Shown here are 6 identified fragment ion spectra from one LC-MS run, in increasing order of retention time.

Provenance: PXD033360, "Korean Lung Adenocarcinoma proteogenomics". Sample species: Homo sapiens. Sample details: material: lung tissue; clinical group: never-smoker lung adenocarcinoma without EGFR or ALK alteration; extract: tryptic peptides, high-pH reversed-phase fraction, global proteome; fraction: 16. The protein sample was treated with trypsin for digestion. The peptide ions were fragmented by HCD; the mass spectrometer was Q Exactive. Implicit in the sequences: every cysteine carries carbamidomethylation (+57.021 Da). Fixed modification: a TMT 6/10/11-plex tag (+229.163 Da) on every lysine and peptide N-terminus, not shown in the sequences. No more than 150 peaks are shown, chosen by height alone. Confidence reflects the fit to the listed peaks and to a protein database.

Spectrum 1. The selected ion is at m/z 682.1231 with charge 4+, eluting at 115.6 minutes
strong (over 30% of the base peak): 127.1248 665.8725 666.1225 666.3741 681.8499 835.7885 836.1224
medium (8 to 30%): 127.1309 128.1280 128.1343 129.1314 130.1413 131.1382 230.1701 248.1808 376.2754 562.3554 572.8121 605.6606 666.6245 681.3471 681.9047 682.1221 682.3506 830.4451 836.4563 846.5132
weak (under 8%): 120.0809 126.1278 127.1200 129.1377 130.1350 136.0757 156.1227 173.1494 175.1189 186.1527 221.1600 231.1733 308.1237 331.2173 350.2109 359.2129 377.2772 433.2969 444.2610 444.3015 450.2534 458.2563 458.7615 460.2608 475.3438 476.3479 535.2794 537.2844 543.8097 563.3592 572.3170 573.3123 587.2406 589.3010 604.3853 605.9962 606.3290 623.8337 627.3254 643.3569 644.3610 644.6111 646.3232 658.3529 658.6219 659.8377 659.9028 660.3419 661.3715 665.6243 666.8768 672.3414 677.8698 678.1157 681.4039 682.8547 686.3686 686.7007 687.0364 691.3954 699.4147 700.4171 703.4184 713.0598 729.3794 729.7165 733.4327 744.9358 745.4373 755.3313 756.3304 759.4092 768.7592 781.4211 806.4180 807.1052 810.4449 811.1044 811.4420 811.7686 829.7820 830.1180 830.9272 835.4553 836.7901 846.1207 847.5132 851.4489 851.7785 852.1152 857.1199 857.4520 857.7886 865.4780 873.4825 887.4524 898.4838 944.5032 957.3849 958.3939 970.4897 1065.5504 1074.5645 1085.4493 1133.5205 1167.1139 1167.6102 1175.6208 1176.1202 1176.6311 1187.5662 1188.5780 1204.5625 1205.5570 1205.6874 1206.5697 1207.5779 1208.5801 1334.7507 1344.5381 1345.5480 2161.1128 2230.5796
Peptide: ETEGLRQEM[+15.9949]SKDLEEVK with an M+1 precursor (confidence 99%)
Annotation:
y1 +K 376.2754
y2 +V 475.3438
y3 +E 604.3853
y4 +E 733.4327
y5 +L 846.5132
y7^2+ +KD 659.9028
y8^2+ +S 703.4184
b1 +E 359.2129
b2 +T 460.2608
b3 +E 589.3010
b4 +G 646.3232
b5 +L 759.4092
b6^2+ +R 458.2563
b6-17 898.4838
a1 331.2173
precursor-64^4+ 665.8725
cleaved tag 230.1701
tag reporter 126.1278
tag reporter 127.1200
tag reporter 127.1248
tag reporter 127.1309
tag reporter 128.1280
tag reporter 128.1343
tag reporter 129.1314
tag reporter 129.1377
tag reporter 130.1350
tag reporter 130.1413
tag reporter 131.1382
cleaved tag 13C 231.1733
y1 13C 377.2772
b6^2+ 13C 458.7615
y2 13C 476.3479
precursor-64^4+ 13C 666.1225
precursor-64^4+ 13C2 666.3741
precursor-64^4+ 13C3 666.6245
y5 13C 847.5132

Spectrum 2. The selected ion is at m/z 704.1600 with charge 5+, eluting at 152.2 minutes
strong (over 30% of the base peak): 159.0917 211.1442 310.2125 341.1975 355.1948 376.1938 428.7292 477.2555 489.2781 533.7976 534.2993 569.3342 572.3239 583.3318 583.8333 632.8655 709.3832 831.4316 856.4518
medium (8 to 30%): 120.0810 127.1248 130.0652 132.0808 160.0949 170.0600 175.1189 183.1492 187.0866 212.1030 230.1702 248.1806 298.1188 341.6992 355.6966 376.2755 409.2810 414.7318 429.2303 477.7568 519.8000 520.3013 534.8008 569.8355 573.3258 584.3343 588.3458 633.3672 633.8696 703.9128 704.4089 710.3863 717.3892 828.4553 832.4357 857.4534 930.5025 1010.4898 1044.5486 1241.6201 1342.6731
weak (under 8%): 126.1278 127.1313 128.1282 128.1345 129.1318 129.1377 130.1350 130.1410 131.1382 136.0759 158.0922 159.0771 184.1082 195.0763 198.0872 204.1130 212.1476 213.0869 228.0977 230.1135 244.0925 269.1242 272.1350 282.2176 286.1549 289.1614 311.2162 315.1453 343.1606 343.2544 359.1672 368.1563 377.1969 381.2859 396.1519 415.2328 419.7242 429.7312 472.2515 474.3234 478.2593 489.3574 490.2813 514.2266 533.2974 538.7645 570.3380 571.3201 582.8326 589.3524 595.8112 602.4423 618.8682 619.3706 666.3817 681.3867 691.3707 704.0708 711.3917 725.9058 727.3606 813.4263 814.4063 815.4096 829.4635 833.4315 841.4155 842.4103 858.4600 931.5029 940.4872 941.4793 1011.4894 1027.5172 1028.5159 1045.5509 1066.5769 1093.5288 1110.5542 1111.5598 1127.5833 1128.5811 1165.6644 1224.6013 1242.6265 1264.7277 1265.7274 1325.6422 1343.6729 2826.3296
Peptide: LNDHFPLVVWQTGSGTQTNM[+15.9949]NVNEVISNR with an M+1 precursor (confidence 95%)
Annotation:
y1 +R 175.1189
y2 +N 289.1614
y3 +S 376.1938
y4 +I 489.2781
y5 +V 588.3458
y6 +E 717.3892
y7 +N 831.4316
y8 +V 930.5025
y9 +N 1044.5486
b1 +L 343.2544
b3 +ND 572.3239
b4 +H 709.3832
b4^2+ 355.1948
b5 +F 856.4518
b5^2+ 428.7292
b6^2+ +P 477.2555
b7^2+ +L 533.7976
b8 +V 1165.6644
b8^2+ 583.3318
b9 +V 1264.7277
b9^2+ 632.8655
b10^2+ +W 725.9058
y1-17 158.0922
y2-17 272.1350
y3-17 359.1672
y4-17 472.2515
y5-17 571.3201
y7-18 813.4263
y7-17 814.4063
y9-17 1027.5172
y10-64 1127.5833
y11-64 1241.6201
y12-64 1342.6731
b4-18 691.3707
b5-18^2+ 419.7242
a4 681.3867
a5 828.4553
TG internal 159.0771
PL-28 internal 183.1492
PL internal 211.1442
QT-18 internal 212.1030
QT internal 230.1135
NE internal 244.0925
VW internal 286.1549
PLV internal 310.2125
WQ internal 315.1453
VNE internal 343.1606
PLVV internal 409.2810
immonium F 120.0810
immonium W 159.0917
cleaved tag 230.1702
tag reporter 126.1278
tag reporter 127.1248
tag reporter 127.1313
tag reporter 128.1282
tag reporter 128.1345
tag reporter 129.1318
tag reporter 129.1377
tag reporter 130.1350
tag reporter 130.1410
tag reporter 131.1382
immonium W 13C 160.0949
PL internal 13C 212.1476
PLV internal 13C 311.2162
b4^2+ 13C 355.6966
y3 13C 377.1969
b5^2+ 13C 429.2303
b5^2+ 13C2 429.7312
b6^2+ 13C 477.7568
b6^2+ 13C2 478.2593
y4 13C 490.2813
b7^2+ 13C 534.2993
b7^2+ 13C2 534.8008
b3 13C 573.3258
b8^2+ 13C 583.8333
b8^2+ 13C2 584.3343
y5 13C 589.3524
b9^2+ 13C 633.3672
b9^2+ 13C2 633.8696
b4 13C 710.3863
b4 13C2 711.3917
y7-17 13C 815.4096
a5 13C 829.4635
y7 13C 832.4357
y7 13C2 833.4315
b5 13C 857.4534
b5 13C2 858.4600
y8 13C 931.5029
y9-17 13C 1028.5159
y9 13C 1045.5509
y10-64 13C 1128.5811
y11-64 13C 1242.6265
b9 13C 1265.7274
y12-64 13C 1343.6729

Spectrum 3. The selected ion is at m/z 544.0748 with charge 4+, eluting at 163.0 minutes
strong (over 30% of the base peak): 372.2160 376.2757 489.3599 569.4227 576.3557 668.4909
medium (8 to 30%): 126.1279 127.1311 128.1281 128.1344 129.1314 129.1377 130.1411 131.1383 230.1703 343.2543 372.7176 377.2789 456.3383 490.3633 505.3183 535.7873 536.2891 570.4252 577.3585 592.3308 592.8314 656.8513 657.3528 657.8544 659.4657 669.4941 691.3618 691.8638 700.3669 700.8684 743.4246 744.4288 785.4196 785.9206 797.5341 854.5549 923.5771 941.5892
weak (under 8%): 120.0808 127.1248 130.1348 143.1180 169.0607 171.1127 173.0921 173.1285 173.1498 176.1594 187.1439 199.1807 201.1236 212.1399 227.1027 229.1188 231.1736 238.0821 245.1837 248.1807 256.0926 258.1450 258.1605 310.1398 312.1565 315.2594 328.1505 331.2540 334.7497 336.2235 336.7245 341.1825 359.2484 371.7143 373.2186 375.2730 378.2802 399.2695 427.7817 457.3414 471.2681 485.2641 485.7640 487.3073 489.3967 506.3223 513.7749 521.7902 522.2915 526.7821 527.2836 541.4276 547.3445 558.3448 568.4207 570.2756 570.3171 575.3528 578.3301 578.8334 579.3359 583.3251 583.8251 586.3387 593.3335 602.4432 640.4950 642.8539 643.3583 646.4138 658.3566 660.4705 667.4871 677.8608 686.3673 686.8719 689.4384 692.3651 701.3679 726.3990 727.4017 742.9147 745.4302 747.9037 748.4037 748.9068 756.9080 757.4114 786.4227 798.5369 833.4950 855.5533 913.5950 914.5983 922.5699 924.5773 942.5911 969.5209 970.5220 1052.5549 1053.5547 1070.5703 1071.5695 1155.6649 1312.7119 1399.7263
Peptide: ERLDPETLESLGLIK with an M+2 precursor (confidence 99%)
Annotation:
y1 +K 376.2757
y2 +I 489.3599
y2^2+ 245.1837
y3 +L 602.4432
y4 +G 659.4657
b2^2+ +ER 258.1605
b4 +LD 743.4246
b4^2+ 372.2160
b6 +PE 969.5209
b6^2+ 485.2641
b7 +T 1070.5703
b7^2+ 535.7873
b8^2+ +L 592.3308
b9^2+ +E 656.8513
b10 +S 1399.7263
b10^2+ 700.3669
b11^2+ +L 756.9080
b12^2+ +G 785.4196
y1-17 359.2484
b4-17 726.3990
b7-18 1052.5549
b7-18^2+ 526.7821
b8-18^2+ 583.3251
b10-18^2+ 691.3618
b11-18^2+ 747.9037
LG-28 internal 143.1180
LG internal 171.1127
SL-28 internal 173.1285
SL internal 201.1236
PE internal 227.1027
LD internal 229.1188
SLG internal 258.1450
PET-18 internal 310.1398
PET internal 328.1505
PETLE internal 570.2756
cleaved tag 230.1703
tag reporter 126.1279
tag reporter 127.1248
tag reporter 127.1311
tag reporter 128.1281
tag reporter 128.1344
tag reporter 129.1314
tag reporter 129.1377
tag reporter 130.1348
tag reporter 130.1411
tag reporter 131.1383
cleaved tag 13C 231.1736
b4^2+ 13C 372.7176
b4^2+ 13C2 373.2186
y1 13C 377.2789
y1 13C2 378.2802
b6^2+ 13C 485.7640
y2 13C 490.3633
b7-18^2+ 13C 527.2836
b7^2+ 13C 536.2891
b8-18^2+ 13C 583.8251
b8^2+ 13C 592.8314
b8^2+ 13C2 593.3335
b9^2+ 13C 657.3528
b9^2+ 13C2 657.8544
b9^2+ 13C3 658.3566
y4 13C 660.4705
b10-18^2+ 13C 691.8638
b10-18^2+ 13C2 692.3651
b10^2+ 13C 700.8684
b10^2+ 13C2 701.3679
b4-17 13C 727.4017
b4 13C 744.4288
b4 13C2 745.4302
b11-18^2+ 13C 748.4037
b11-18^2+ 13C2 748.9068
b11^2+ 13C 757.4114
b12^2+ 13C 785.9206
b12^2+ 13C2 786.4227
b6 13C 970.5220
b7-18 13C 1053.5547
b7 13C 1071.5695

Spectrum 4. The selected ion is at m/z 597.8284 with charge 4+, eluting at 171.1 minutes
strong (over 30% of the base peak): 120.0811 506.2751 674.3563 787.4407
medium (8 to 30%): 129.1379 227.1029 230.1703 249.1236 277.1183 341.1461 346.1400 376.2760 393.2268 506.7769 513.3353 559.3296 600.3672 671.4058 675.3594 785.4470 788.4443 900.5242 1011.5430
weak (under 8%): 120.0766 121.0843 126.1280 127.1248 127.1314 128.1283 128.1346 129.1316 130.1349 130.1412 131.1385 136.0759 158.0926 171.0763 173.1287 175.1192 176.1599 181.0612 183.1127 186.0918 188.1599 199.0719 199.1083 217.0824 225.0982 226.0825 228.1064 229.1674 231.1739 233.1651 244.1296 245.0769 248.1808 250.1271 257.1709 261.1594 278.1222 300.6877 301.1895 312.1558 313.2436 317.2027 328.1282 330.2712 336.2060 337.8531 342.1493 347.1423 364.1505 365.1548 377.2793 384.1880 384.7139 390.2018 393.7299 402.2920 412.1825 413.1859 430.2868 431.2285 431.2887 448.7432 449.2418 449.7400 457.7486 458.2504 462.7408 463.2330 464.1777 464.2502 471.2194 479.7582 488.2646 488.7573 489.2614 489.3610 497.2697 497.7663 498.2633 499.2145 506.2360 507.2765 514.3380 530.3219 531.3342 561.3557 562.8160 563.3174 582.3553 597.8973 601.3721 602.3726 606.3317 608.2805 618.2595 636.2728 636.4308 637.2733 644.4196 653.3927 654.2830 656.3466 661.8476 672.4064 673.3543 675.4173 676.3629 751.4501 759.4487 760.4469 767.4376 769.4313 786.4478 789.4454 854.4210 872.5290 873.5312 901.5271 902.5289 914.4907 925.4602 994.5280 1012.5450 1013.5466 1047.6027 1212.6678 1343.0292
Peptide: SLEDLIFESLPENASHK with an M+1 precursor (confidence 99%)
Annotation:
y1 +K 376.2760
y2 +H 513.3353
y2^2+ 257.1709
y3 +S 600.3672
y3^2+ 300.6877
y4 +A 671.4058
y4^2+ 336.2060
y5 +N 785.4470
y5^2+ 393.2268
y6 +E 914.4907
y6^2+ 457.7486
y7 +P 1011.5430
y7^2+ 506.2751
y7^3+ 337.8531
y8^2+ +L 562.8160
y9^2+ +S 606.3317
b1 +S 317.2027
b2 +L 430.2868
b3 +E 559.3296
b4 +D 674.3563
b5 +L 787.4407
b6 +I 900.5242
b7 +F 1047.6027
y3-18 582.3553
y4-18 653.3927
y5-18 767.4376
y5-17^2+ 384.7139
y6-18^2+ 448.7432
y7-18^2+ 497.2697
y10-18^2+ 661.8476
b4-18 656.3466
b5-18 769.4313
a2 402.2920
a3 531.3342
a5 759.4487
a6 872.5290
ES-18 internal 199.0719
PE-28 internal 199.1083
ES internal 217.0824
SH internal 225.0982
PE internal 227.1029
IF-28 internal 233.1651
ED internal 245.0769
FE-28 internal 249.1236
IF internal 261.1594
FE internal 277.1183
PEN internal 341.1461
FES-18 internal 346.1400
FES internal 364.1505
IFE internal 390.2018
PENA internal 412.1825
PENAS internal 499.2145
PENASH internal 636.2728
immonium F 120.0811
cleaved tag 230.1703
tag reporter 126.1280
tag reporter 127.1248
tag reporter 127.1314
tag reporter 128.1283
tag reporter 128.1346
tag reporter 129.1316
tag reporter 129.1379
tag reporter 130.1349
tag reporter 130.1412
tag reporter 131.1385
immonium F 13C 121.0843
PE internal 13C 228.1064
cleaved tag 13C 231.1739
FE-28 internal 13C 250.1271
FE internal 13C 278.1222
y3^2+ 13C 301.1895
PEN internal 13C 342.1493
FES-18 internal 13C 347.1423
FES internal 13C 365.1548
y1 13C 377.2793
y5^2+ 13C 393.7299
PENA internal 13C 413.1859
b2 13C 431.2887
y6-18^2+ 13C 449.2418
y6-18^2+ 13C2 449.7400
y6^2+ 13C 458.2504
y7^2+ 13C 506.7769
y7^2+ 13C2 507.2765
y2 13C 514.3380
y8^2+ 13C 563.3174
y3 13C 601.3721
y3 13C2 602.3726
PENASH internal 13C 637.2733
y4 13C 672.4064
b4 13C 675.3594
b4 13C2 676.3629
a5 13C 760.4469
y5 13C 786.4478
b5 13C 788.4443
b5 13C2 789.4454
a6 13C 873.5312
b6 13C 901.5271
b6 13C2 902.5289
y7 13C 1012.5450
y7 13C2 1013.5466

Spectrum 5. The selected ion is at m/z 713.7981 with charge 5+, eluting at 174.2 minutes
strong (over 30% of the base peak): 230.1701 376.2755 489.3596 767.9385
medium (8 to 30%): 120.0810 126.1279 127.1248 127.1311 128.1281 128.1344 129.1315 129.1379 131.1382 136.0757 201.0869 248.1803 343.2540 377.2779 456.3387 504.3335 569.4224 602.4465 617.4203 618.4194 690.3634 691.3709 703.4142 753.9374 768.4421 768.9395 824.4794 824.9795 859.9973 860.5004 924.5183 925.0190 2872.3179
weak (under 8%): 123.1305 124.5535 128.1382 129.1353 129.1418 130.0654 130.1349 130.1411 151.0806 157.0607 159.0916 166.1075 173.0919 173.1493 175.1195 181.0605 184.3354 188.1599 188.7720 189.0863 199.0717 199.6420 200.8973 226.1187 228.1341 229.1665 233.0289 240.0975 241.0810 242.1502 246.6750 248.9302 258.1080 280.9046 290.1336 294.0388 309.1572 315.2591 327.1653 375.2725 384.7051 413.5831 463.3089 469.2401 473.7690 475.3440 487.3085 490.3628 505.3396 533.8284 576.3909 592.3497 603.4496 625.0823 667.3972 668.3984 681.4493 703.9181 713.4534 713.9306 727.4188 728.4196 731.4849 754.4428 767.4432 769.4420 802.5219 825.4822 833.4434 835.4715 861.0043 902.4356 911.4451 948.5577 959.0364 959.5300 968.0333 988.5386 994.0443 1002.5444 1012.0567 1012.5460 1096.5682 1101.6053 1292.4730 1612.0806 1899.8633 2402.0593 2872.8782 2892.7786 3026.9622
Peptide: LLIPERDPLEEIAESSPQTAANSAAELLK with an M+1 precursor (confidence 98%)
Annotation:
y1 +K 376.2755
y2 +L 489.3596
y3 +L 602.4465
y4 +E 731.4849
y5 +A 802.5219
b1 +L 343.2540
b2 +L 456.3387
b3 +I 569.4224
b7^2+ 533.8284
b10^2+ +PLE 703.4142
b11^2+ +E 767.9385
b12^2+ +I 824.4794
b13^2+ +A 859.9973
b14^2+ +E 924.5183
b15^2+ +S 968.0333
b15-18^2+ 959.0364
b15-17^2+ 959.5300
b16-18^2+ 1002.5444
a1 315.2591
TA internal 173.0919
AE internal 201.0869
PQ internal 226.1187
PQT-18 internal 309.1572
PQT internal 327.1653
PQTAA internal 469.2401
cleaved tag 230.1701
tag reporter 126.1279
tag reporter 127.1248
tag reporter 127.1311
tag reporter 128.1281
tag reporter 128.1344
tag reporter 128.1382
tag reporter 129.1315
tag reporter 129.1353
tag reporter 129.1379
tag reporter 129.1418
tag reporter 130.1349
tag reporter 130.1411
tag reporter 131.1382
y1 13C 377.2779
y2 13C 490.3628
y3 13C 603.4496
b10^2+ 13C 703.9181
b11^2+ 13C 768.4421
b11^2+ 13C2 768.9395
b11^2+ 13C3 769.4420
b12^2+ 13C 824.9795
b12^2+ 13C2 825.4822
b13^2+ 13C 860.5004
b13^2+ 13C2 861.0043
b14^2+ 13C 925.0190

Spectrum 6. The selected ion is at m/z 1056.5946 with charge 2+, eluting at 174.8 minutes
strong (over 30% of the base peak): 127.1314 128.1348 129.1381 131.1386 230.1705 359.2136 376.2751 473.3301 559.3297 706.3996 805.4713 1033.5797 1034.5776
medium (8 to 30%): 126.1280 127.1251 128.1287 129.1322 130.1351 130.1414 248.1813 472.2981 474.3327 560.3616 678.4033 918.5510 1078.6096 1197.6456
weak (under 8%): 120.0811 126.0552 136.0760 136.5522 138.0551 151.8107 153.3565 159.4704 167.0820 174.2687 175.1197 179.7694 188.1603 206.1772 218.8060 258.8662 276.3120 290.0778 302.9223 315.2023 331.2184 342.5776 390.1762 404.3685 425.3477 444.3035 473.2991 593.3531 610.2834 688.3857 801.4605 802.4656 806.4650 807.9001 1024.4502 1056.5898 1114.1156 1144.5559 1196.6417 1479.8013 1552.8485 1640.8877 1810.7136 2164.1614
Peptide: ELSFVLDYINQSPK with an M+1 precursor (confidence 99%)
Annotation:
y1 +K 376.2751
y2 +P 473.3301
y3 +S 560.3616
y5 +NQ 802.4656
y7 +YI 1078.6096
y11 1552.8485
b1 +E 359.2136
b2 +L 472.2981
b3 +S 559.3297
b4 +F 706.3996
b5 +V 805.4713
b6 +L 918.5510
b7 +D 1033.5797
b8 +Y 1196.6417
b4-18 688.3857
a1 331.2184
a2 444.3035
a4 678.4033
immonium F 120.0811
immonium Y 136.0760
cleaved tag 230.1705
tag reporter 126.1280
tag reporter 127.1251
tag reporter 127.1314
tag reporter 128.1287
tag reporter 128.1348
tag reporter 129.1322
tag reporter 129.1381
tag reporter 130.1351
tag reporter 130.1414
tag reporter 131.1386
b2 13C 473.2991
y2 13C 474.3327
b7 13C 1034.5776
b8 13C 1197.6456